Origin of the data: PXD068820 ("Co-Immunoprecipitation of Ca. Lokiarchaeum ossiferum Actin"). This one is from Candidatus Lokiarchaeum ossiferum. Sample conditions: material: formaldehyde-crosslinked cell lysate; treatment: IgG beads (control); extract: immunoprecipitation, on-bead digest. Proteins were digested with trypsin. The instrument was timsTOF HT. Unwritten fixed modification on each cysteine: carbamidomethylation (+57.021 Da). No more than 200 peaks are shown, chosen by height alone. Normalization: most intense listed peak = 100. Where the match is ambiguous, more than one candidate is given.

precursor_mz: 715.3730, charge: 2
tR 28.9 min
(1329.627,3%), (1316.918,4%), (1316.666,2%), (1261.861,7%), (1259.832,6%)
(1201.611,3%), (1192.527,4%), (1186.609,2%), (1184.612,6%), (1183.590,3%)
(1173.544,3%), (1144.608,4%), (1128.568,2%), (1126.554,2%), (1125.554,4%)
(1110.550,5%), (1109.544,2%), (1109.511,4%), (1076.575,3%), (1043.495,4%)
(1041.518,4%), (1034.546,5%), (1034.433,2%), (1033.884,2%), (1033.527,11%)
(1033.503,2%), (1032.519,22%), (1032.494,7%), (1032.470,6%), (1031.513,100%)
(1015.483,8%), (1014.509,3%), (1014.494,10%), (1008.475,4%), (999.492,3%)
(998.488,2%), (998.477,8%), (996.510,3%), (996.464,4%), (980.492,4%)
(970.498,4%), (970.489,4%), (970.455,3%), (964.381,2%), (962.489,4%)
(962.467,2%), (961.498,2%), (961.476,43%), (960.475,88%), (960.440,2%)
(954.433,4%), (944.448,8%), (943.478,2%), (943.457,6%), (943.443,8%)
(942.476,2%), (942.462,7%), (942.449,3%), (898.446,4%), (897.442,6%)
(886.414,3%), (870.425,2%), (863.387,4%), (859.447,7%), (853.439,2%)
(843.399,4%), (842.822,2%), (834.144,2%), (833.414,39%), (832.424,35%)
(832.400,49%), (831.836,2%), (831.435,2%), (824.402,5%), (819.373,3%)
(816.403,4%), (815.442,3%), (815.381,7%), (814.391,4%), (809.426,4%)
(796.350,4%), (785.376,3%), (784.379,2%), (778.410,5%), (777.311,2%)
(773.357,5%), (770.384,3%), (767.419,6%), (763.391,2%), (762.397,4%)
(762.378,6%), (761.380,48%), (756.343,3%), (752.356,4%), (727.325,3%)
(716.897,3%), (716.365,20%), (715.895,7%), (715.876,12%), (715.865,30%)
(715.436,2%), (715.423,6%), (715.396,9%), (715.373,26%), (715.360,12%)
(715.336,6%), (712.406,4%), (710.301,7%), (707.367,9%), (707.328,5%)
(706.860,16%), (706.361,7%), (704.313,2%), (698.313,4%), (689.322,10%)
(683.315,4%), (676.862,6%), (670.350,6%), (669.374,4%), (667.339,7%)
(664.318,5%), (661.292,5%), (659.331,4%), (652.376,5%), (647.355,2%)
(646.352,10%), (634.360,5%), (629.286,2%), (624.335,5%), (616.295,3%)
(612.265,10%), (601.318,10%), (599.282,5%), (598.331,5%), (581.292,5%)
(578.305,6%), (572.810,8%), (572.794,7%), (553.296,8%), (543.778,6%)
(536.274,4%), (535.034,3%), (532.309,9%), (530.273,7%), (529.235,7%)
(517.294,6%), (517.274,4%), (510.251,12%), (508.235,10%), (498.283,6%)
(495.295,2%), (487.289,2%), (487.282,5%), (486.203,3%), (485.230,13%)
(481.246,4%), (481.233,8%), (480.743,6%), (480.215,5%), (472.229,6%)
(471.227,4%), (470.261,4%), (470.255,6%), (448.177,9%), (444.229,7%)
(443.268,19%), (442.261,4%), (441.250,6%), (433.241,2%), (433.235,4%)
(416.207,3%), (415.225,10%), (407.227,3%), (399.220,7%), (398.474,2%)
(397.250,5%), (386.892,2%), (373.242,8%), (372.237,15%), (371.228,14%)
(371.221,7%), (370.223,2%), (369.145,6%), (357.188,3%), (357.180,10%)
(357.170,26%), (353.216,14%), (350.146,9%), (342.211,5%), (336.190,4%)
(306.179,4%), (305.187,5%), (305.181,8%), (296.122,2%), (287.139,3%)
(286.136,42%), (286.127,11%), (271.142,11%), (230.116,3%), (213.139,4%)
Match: LDGLAQADNVQTGK (99%)
Modified residues: none; Molecular formula: C59H100N18O23; Calculated monoisotopic mass: 1428.7209 Da; Share of listed intensity explained: 41%; Backbone bonds with an ion: 11 of 13; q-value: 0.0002; From protein: Glutamine synthetase (NEF87_001499, A0ABY6HRL2); Residues the ladder does not order: T12-K14
Identified fragments: 271.14 -> int. AQA, 286.14 -> b3, 287.14 -> b3+i, 305.18 -> y3, 357.18 -> int. DGLA, 371.23 -> a4, 399.22 -> b4, 415.23 -> y4-H2O, 416.21 -> y4-NH3, 433.24 -> y4, 470.26 -> b5, 472.23 -> y9-NH3²⁺, 480.74 -> y9²⁺, 481.25 -> y9²⁺+i, 532.31 -> y5, 572.79 -> y11²⁺, 581.29 -> b6-NH3, 598.33 -> b6, 601.32 -> y12²⁺, 646.35 -> y6, 647.36 -> y6+i, 706.36 -> p-H2O²⁺, 706.86 -> p-NH3²⁺, 707.37 -> p-NH3²⁺+i, 761.38 -> y7, 762.38 -> y7+i, 784.38 -> b8, 814.39 -> y8-H2O, 815.38 -> y8-NH3, 832.42 -> y8, 942.46 -> y9-H2O, 943.44 -> y9-NH3, 944.45 -> y9-NH3+i, 960.48 -> y9, 961.48 -> y9+i, 1014.49 -> y10-NH3, 1031.51 -> y10, 1032.52 -> y10+i, 1033.53 -> y10+2i, 1125.55 -> b11, 1126.55 -> b11+i, 1144.61 -> y11, 1183.59 -> y12-H2O, 1184.61 -> y12-NH3, 1201.61 -> y12, 1316.67 -> y13